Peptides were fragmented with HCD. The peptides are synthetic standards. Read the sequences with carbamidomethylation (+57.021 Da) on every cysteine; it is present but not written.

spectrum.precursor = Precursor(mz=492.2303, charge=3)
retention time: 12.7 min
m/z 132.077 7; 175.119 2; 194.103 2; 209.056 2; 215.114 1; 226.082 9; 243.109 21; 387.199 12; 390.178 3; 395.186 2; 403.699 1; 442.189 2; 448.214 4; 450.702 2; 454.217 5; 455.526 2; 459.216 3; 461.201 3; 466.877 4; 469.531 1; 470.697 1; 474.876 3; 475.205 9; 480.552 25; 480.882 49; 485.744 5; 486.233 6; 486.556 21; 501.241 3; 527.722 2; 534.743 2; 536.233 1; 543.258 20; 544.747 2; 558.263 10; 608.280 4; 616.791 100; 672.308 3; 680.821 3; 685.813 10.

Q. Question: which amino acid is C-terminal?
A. R (arginine).

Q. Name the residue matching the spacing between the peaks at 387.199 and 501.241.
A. The observed gap, 114.042, agrees with the residue mass of asparagine (N), 114.043.

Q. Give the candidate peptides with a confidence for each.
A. NQFDRQQGNPDR
Estimated probability: 99%
Not ruled out: none close

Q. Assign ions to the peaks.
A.
y(1) 175.12
y(3) 387.20
y(3)++ 194.10
y(4) 501.24
y(5) 558.26
y(8)++ 485.74
y(9)++ 543.26
y(10)++ 616.79
y(11)++ 680.82
y(11)+++ 454.22
b(2) 243.11
b(3) 390.18
b(6)++ 395.19
b(7)++ 459.22
b(9)++ 544.75
y(9)-NH3++ 534.74
y(10)-NH3++ 608.28
y(11)-NH3++ 672.31
b(2)-NH3 226.08
b(7)-NH3++ 450.70
b(9)-NH3++ 536.23
a(2) 215.11
precursor-NH3+++ 486.56